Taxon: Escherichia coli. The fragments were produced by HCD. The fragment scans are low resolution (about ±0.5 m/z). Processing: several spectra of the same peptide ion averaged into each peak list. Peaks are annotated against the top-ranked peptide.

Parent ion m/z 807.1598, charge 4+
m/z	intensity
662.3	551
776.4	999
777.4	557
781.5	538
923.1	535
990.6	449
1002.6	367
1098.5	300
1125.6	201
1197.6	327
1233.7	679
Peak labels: b6 at 662.3; b9 at 990.6; a10 at 1125.6
Peptide matches:
- RGDYAVN(+0.98)VNYNVQNAGEKPLEISTFGQLK, 25%
- RGDYAVNVN(+0.98)YNVQNAGEKPLEISTFGQLK, 25%
- none of these, 50%
Positional isomers that this scan does not fully resolve.